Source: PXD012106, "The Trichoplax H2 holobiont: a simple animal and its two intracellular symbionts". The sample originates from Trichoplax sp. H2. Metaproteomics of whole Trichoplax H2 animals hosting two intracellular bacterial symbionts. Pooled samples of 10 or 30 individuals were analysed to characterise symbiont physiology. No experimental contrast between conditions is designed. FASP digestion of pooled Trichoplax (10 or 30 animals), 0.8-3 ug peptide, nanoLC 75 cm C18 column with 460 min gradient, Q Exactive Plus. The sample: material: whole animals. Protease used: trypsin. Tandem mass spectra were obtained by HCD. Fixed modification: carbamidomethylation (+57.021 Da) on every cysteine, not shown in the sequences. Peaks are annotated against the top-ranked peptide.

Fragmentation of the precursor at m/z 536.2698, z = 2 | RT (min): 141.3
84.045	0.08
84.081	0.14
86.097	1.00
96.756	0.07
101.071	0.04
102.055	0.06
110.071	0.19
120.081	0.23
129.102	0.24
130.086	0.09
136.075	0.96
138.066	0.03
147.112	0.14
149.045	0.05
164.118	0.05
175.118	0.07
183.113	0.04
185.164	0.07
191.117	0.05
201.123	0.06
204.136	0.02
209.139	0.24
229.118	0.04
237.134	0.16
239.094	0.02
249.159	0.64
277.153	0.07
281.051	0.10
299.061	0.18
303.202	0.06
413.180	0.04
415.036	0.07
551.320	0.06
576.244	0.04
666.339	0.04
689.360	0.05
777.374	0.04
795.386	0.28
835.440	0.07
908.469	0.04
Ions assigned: 147.112 y1, 303.202 y3, 551.320 y5, 666.339 y6, 795.386 y7, 908.469 y8, 277.153 b2, 129.102 y1-H2O, 130.086 y1-NH3, 777.374 y7-H2O, 249.159 a2, 84.045 imm E-H2O, 84.081 imm K-NH3, 86.097 imm L/I, 102.055 imm E, 120.081 imm F, 136.075 imm Y
First choice: YIEDTFGVK
Estimated confidence: 99%
Other contenders: none in contention
Modified residues: none | Chemical formula: C50H74N10O16 | Theoretical neutral mass: 1070.5284 Da | Mass error: -3.2 ppm | Bonds covered: 6 of 8 | Source protein: Alpha-1,4 glucan phosphorylase (TRIADDRAFT_30133, B3S6D1) | Residues: 540-548 | Order taken from the database: T5-F6, G7-V8